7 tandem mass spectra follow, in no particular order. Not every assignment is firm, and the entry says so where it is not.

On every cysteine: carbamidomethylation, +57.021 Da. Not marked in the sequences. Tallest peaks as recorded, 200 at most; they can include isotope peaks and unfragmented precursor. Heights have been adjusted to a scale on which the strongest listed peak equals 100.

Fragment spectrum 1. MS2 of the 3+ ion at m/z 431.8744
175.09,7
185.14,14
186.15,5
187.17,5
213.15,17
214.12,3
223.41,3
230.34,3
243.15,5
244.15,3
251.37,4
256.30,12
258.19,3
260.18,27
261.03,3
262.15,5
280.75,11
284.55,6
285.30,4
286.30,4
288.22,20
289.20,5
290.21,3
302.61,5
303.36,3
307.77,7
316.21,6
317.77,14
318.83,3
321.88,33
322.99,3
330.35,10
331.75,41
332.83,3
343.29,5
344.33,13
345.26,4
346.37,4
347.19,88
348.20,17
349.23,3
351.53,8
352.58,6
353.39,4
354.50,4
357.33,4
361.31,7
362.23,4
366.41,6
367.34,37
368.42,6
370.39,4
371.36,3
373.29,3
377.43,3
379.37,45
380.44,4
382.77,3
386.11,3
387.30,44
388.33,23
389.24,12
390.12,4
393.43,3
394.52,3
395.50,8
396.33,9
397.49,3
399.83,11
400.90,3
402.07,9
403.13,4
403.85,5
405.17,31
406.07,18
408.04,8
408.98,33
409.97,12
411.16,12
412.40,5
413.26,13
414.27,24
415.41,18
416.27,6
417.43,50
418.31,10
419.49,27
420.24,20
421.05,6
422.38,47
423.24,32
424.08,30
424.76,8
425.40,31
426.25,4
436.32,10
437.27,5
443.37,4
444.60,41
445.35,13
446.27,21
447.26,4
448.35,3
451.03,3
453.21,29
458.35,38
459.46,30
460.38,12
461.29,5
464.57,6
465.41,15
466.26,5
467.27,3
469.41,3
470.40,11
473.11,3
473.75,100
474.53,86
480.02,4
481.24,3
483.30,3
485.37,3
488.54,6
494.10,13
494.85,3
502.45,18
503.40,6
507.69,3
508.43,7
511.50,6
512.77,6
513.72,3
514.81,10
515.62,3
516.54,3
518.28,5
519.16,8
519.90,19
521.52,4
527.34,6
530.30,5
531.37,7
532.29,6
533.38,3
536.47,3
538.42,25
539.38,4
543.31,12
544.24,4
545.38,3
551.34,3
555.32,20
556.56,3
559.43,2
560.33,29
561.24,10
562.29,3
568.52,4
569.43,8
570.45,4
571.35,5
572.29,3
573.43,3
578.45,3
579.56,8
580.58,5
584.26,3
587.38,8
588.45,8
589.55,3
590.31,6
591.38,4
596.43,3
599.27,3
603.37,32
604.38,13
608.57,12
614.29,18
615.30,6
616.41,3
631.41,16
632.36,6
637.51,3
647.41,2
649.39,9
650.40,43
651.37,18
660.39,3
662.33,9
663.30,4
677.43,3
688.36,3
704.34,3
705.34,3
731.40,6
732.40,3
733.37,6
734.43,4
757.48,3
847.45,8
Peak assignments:
175.09 y1
347.19 y3
446.27 y4
560.33 y5
631.41 y6
396.33 y7²⁺
444.60 y8²⁺
405.17 b4
662.33 b6
331.75 b6²⁺
733.37 b7
367.34 b7²⁺
847.45 b8
473.75 b9²⁺
543.31 y5-NH3
502.45 b10²⁺ or b5
447.26 y4 iso1
544.24 y5-NH3 iso1
561.24 y5 iso1
632.36 y6 iso1
663.30 b6 iso1
Candidates, best first:
1) HPGLPCANVGDR isolated at M+1 (prob. 99%)
Order taken from the database: H1-L4, G10-D11

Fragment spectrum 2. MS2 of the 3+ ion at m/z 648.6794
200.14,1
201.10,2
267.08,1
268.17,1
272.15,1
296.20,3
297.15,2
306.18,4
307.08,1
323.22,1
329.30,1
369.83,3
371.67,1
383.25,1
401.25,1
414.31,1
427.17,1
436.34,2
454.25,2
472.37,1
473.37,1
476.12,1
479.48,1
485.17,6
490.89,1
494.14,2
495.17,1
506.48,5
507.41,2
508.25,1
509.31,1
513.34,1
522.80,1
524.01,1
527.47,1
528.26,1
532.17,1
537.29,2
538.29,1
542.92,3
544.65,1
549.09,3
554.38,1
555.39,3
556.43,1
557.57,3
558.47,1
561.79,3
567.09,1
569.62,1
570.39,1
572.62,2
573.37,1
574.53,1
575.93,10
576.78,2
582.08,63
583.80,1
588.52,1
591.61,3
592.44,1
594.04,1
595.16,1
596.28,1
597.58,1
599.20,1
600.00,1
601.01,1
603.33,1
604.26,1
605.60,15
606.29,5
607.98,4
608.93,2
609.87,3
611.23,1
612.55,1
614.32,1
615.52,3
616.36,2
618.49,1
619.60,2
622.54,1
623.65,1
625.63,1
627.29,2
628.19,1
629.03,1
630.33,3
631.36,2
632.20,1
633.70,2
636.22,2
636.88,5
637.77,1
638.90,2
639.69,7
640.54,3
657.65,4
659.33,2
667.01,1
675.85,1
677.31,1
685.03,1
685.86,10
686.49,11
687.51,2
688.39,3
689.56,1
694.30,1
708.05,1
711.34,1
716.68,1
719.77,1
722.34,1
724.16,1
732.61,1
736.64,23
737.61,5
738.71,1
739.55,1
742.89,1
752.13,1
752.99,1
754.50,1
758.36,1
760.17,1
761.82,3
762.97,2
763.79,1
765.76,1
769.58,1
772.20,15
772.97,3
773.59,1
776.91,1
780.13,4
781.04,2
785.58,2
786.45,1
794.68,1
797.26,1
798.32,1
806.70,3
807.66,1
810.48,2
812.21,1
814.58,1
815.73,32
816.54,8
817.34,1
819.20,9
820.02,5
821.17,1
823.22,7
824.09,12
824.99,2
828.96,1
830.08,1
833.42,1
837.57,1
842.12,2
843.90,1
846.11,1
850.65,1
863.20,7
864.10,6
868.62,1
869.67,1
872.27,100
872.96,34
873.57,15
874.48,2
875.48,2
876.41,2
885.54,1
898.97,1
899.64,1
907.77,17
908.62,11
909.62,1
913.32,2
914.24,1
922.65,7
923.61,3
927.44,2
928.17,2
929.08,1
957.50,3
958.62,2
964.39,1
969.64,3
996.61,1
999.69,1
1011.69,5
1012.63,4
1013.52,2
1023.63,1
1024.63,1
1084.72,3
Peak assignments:
688.39 y5
957.50 y8
607.98 y10²⁺
685.86 y12²⁺
736.64 y13²⁺
772.20 y14²⁺
815.73 y15²⁺
872.27 y16²⁺
582.08 y16³⁺
922.65 y17²⁺
201.10 b2
630.33 b7
296.20 b3-H2O
555.39 b6-H2O
556.43 b6-H2O iso1
689.56 y5 iso1
958.62 y8 iso1
Candidates, best first:
1) VTLSATGVTRPGDYHQIK isolated at M+1 (prob. 99%)
From protein: Uncharacterized protein (CHLRE_07g320150v5, A8I6Y0) | Position in protein: 292-309 | Protein's organism: Chlamydomonas reinhardtii | Order taken from the database: T9-R10, P11-D13, Y14-K18

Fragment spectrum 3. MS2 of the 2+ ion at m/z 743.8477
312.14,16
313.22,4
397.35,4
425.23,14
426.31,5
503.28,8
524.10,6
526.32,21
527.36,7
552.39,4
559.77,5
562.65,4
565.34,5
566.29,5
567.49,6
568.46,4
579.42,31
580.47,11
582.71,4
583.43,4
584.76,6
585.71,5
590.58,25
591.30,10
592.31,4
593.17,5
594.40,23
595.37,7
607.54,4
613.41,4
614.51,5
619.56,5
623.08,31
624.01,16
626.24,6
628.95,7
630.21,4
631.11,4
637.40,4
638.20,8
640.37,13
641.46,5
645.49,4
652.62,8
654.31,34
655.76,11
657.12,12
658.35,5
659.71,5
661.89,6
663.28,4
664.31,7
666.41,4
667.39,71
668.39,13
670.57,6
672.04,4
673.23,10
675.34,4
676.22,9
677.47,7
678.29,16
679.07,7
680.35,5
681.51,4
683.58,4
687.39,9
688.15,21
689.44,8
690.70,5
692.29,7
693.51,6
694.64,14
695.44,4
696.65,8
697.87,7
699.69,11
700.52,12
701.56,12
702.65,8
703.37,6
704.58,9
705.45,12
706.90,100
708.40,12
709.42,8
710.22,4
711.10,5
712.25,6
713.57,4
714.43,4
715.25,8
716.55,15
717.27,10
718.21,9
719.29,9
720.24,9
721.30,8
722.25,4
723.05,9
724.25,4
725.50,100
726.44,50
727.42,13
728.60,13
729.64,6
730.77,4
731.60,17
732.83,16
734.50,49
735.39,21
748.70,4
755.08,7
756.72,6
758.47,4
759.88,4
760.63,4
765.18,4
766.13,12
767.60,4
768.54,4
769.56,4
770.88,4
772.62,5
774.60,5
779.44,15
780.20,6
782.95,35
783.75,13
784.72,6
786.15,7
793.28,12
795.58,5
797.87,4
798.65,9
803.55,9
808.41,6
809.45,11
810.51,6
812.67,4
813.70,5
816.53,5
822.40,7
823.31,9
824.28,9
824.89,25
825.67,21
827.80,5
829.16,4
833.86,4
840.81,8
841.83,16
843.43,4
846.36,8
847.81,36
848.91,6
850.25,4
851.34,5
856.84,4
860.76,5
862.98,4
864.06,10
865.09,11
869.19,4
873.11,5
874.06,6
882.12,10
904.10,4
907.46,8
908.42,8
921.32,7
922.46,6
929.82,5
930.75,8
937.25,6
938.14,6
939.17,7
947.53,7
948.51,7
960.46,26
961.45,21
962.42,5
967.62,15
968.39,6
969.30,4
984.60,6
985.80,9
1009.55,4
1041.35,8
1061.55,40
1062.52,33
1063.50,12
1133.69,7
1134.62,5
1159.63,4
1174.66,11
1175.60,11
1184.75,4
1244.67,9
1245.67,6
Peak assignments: no ion series assigned
Candidates, best first: unknown

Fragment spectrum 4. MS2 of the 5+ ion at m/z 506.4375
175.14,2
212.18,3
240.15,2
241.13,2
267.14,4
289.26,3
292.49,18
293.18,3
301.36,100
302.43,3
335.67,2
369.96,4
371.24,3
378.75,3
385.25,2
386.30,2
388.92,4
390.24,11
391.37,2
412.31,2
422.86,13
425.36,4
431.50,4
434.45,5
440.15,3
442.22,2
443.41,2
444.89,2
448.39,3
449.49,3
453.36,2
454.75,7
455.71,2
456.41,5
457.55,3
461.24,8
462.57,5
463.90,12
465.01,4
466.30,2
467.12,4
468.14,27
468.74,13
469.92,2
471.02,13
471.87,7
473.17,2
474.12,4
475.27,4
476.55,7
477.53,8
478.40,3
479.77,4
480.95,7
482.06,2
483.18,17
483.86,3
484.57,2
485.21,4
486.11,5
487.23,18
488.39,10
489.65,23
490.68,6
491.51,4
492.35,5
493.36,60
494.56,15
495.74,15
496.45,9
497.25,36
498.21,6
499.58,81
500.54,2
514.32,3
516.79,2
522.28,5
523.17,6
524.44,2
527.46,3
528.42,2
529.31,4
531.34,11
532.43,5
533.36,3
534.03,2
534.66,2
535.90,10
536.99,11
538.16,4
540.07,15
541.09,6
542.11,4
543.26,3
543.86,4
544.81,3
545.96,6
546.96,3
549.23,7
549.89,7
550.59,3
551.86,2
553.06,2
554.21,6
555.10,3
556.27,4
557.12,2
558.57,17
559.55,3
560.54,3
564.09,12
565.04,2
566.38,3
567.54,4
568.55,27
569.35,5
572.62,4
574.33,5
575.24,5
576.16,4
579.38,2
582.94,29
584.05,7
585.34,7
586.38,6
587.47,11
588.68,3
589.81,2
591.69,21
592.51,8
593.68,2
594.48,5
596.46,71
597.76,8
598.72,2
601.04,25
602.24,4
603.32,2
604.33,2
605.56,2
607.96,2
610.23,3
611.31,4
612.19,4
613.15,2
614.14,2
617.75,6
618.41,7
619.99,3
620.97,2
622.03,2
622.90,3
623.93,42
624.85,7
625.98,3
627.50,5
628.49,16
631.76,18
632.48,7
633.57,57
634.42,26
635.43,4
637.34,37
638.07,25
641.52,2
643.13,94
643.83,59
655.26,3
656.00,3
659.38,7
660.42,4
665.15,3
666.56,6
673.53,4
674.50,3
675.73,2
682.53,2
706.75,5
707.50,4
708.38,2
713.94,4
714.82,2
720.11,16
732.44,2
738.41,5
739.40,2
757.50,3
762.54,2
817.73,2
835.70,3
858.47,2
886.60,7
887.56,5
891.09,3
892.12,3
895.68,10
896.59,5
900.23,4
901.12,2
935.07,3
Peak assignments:
390.24 y3
301.36 y5²⁺
582.94 y9²⁺
633.57 y10²⁺
623.93 y17³⁺
371.24 b3
531.34 b4
659.38 b5
558.57 b11²⁺
631.76 b12²⁺
895.68 b16²⁺
643.13 b17³⁺
487.23 y4-NH3
391.37 y3 iso1
532.43 b4 iso1
660.42 b5 iso1
Candidates, best first:
1) KEICKPGGGSTFTCHEHPNTNR isolated at M+1 (prob. 90%)
From protein: Uncharacterized protein (CHLRE_09g391282v5, A0A2K3DE62) | Position in protein: 37-58 | Protein's organism: Chlamydomonas reinhardtii | Order taken from the database: K1-I3, P6-T11, C14-E16, P18-N19, T20-R22

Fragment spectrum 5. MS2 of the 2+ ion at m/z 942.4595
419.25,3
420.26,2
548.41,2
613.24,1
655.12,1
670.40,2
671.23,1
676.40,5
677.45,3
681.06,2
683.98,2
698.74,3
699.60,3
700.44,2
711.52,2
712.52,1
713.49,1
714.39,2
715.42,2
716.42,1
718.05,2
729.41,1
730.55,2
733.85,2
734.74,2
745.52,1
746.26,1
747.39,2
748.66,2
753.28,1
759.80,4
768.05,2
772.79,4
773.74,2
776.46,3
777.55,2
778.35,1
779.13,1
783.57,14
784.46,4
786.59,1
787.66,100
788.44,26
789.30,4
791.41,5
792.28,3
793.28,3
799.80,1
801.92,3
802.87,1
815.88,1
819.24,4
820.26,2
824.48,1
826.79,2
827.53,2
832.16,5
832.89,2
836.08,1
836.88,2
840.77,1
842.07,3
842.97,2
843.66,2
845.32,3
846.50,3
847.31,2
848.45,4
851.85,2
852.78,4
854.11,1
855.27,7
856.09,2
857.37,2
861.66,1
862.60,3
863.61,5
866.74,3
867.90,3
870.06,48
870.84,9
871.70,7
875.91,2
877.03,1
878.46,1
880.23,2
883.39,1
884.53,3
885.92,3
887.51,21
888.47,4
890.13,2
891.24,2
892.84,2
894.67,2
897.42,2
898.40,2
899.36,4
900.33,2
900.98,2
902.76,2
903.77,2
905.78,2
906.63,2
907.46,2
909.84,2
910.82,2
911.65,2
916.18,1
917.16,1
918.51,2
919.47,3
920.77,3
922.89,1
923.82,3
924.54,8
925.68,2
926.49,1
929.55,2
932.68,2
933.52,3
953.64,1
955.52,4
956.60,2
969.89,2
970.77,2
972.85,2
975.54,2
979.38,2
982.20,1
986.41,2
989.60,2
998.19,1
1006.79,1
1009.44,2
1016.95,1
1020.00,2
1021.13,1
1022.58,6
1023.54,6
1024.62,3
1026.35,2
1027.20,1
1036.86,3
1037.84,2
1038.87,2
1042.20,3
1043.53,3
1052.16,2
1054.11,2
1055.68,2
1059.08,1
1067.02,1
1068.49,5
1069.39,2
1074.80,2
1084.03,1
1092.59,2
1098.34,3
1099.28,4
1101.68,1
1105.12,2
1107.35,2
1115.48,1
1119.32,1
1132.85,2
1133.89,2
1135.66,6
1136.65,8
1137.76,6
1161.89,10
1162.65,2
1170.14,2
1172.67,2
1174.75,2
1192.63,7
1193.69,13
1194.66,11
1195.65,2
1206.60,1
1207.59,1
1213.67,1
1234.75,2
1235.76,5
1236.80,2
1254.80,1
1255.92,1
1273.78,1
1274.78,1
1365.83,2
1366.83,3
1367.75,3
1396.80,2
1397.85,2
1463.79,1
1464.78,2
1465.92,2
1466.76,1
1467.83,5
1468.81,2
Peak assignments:
419.25 y3
676.40 y5
791.41 y6
862.60 y7
1022.58 y8
1135.66 y9
1234.75 y10
792.28 y6 iso1
Candidates, best first:
1) SSAGLTMVLCADKEPFR isolated at M+2 (prob. 70%)

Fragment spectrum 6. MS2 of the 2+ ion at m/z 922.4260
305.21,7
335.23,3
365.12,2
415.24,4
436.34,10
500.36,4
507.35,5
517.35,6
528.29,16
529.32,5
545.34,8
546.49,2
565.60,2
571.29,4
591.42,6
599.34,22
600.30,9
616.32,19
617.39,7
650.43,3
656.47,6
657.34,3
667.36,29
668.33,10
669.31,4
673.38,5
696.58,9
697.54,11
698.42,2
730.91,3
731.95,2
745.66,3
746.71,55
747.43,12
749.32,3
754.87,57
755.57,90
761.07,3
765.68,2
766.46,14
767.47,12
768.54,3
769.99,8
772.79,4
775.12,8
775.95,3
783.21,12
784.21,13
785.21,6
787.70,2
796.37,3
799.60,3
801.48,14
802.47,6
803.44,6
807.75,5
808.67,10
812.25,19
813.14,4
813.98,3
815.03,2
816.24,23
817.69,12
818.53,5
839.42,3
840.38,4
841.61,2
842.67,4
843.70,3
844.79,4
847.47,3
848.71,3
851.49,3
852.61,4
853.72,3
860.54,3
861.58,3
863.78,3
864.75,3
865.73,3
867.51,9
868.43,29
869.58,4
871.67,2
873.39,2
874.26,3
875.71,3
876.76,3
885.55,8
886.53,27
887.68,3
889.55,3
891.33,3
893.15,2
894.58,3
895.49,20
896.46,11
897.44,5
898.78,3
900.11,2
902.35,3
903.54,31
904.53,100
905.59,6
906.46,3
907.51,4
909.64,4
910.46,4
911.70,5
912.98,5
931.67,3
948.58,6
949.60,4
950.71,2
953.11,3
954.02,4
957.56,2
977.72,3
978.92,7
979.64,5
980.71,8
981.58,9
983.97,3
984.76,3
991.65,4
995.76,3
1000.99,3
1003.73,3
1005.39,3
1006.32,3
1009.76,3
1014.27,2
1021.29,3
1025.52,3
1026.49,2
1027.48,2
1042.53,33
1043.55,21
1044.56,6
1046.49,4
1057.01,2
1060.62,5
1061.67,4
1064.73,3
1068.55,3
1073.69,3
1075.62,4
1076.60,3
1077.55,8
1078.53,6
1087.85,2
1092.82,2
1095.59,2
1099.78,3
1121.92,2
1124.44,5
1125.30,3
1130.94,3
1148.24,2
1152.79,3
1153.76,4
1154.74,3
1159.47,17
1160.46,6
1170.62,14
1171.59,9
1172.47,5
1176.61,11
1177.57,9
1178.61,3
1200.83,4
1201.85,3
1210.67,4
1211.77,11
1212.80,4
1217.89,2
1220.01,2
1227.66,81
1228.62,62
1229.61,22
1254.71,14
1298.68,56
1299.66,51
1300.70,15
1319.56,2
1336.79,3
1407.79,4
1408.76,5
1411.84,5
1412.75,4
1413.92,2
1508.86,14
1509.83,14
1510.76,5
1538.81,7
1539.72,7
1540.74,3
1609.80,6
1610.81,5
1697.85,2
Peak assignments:
305.21 y3
436.34 y4
507.35 y5
667.36 y6
766.46 y7
895.49 y8
1042.53 y9
1170.62 y10
1227.66 y11
1298.68 y12
1411.84 y13
1508.86 y14
754.87 y14²⁺
812.25 y15²⁺
335.23 b3
545.34 b5
616.32 b6
673.38 b7
801.48 b8
948.58 b9
1077.55 b10
1176.61 b11
1407.79 b13
1538.81 b14
1609.80 b15
1025.52 y9-NH3
697.54 y13-H2O²⁺
415.24 b4-NH3
528.29 b5-NH3
599.34 b6-NH3
656.47 b7-NH3
517.35 a5
529.32 b5-NH3 iso1
546.49 b5 iso1
600.30 b6-NH3 iso1
617.39 b6 iso1
668.33 y6 iso1
802.47 b8 iso1
896.46 y8 iso1
949.60 b9 iso1
1043.55 y9 iso1
1078.53 b10 iso1
1171.59 y10 iso1
1177.57 b11 iso1
1228.62 y11 iso1
1299.66 y12 iso1
1412.75 y13 iso1
1509.83 y14 iso1
1539.72 b14 iso1
1610.81 b15 iso1
Candidates, best first:
1) YGNPIAGQFEVCAMASK isolated at M+1 (prob. 99%)
From protein: MIR domain-containing protein (CHLRE_13g571750v5, A8HSJ6) | Position in protein: 175-191 | Protein's organism: Chlamydomonas reinhardtii | Order taken from the database: Y1-G2, S16-K17

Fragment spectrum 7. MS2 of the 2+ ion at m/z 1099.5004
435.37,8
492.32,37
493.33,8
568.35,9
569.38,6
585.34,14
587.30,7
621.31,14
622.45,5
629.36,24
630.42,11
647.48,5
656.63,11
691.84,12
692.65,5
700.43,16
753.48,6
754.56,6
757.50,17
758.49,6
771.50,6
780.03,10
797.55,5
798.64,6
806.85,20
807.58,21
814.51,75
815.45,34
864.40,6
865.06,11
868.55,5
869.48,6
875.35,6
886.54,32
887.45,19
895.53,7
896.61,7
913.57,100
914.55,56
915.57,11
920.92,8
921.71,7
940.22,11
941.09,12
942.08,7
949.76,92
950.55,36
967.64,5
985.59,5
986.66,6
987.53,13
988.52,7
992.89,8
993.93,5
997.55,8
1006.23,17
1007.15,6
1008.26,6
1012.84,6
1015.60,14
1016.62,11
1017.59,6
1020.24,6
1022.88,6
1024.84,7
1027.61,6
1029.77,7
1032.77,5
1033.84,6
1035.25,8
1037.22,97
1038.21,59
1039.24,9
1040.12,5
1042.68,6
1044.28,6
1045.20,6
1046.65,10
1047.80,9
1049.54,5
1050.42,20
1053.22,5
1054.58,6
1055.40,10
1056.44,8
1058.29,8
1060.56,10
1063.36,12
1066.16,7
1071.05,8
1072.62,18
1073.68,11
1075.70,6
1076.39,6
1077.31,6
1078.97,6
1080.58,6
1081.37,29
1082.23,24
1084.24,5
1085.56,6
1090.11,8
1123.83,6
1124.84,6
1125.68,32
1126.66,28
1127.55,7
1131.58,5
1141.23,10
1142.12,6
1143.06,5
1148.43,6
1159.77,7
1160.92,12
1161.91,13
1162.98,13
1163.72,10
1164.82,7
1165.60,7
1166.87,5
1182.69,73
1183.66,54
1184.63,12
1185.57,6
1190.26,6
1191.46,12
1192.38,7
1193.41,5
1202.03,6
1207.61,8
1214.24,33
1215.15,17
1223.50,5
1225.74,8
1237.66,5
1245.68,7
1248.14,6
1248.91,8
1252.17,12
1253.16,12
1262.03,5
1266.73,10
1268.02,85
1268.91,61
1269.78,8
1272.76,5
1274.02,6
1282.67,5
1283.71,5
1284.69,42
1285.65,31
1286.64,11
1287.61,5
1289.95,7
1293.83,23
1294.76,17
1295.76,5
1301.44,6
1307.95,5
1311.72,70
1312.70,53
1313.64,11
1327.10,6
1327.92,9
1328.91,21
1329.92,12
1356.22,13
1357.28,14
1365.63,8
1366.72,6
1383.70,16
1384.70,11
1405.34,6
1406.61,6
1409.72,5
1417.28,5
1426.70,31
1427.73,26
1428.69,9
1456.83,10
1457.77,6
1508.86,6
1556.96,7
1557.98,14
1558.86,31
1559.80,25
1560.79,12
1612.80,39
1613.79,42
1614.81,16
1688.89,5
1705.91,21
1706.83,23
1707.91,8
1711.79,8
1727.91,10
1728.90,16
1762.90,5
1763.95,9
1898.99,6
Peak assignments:
435.37 y3
492.32 y4
629.36 y5
700.43 y6
757.50 y7
814.51 y8
913.57 y9
1125.68 y11
1182.69 y12
1311.72 y13
656.63 y13²⁺
1426.70 y14
1612.80 y15
1727.91 y16
949.76 y18²⁺
1006.23 y19²⁺
585.34 b5
771.50 b6
886.54 b7
1015.60 b8
1072.62 b9
1284.69 b11
1383.70 b12
1705.91 b16
1762.90 b17
895.53 y9-H2O
1409.72 y14-NH3
753.48 b6-H2O
868.55 b7-H2O
997.55 b8-H2O
1054.58 b9-H2O
1266.73 b11-H2O
1365.63 b12-H2O
987.53 a8
493.33 y4 iso1
630.42 y5 iso1
758.49 y7 iso1
815.45 y8 iso1
887.45 b7 iso1
914.55 y9 iso1
1016.62 b8 iso1
1073.68 b9 iso1
1126.66 y11 iso1
1183.66 y12 iso1
1285.65 b11 iso1
1312.70 y13 iso1
1366.72 b12-H2O iso1
1384.70 b12 iso1
1427.73 y14 iso1
1613.79 y15 iso1
1706.83 b16 iso1
Candidates, best first:
1) WLGLDWDEGPDVGGAHGPYR isolated at M+1 (prob. 99%)
From protein: glutamate--tRNA ligase (CHLRE_07g313700v5, A0A2K3DII9) | Position in protein: 119-138 | Protein's organism: Chlamydomonas reinhardtii | Order taken from the database: G3-L4, P10-D11, P18-R20

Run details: The sample material stems from Chlamydomonas reinhardtii. Sample conditions: run type: fraction series; strain: UTEX 2337 (cell wall-less); material: whole cells; extract: nuclear extract (CelLytic PN kit); method: size exclusion fractionation (BioSep-SEC-s4000), Orbitrap Fusion; fraction: 34. Enzyme: trypsin. Fragment tolerance: 0.5 m/z.